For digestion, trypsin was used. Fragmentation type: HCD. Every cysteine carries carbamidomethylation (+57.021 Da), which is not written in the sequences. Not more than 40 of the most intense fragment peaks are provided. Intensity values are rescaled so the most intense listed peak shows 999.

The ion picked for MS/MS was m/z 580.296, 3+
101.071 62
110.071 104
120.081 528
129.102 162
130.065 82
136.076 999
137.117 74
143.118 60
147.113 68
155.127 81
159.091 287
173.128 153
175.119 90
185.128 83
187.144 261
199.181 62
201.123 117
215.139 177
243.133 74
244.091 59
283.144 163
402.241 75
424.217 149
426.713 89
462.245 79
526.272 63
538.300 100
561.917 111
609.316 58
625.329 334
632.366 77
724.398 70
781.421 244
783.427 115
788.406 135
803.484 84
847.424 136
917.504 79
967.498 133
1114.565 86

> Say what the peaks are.
imm H 110.071; imm F 120.081; imm Y 136.076; imm W 159.091; internal SI-CO 173.128; y1 175.119; internal SI 201.123; internal PINH 462.245; y4 538.300; internal PINHF 609.316; y5 625.329; y6 724.398; y7 781.421; y13++ 788.406; y8 967.498

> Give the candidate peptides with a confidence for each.
1. YPINHFWGVSSIYR: confident

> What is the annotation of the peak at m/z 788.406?
The m/z 788.406 peak is y13++, meaning the last 13 residues (PINHFWGVSSIYR), charge 2+.

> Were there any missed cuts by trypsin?
No missed sites.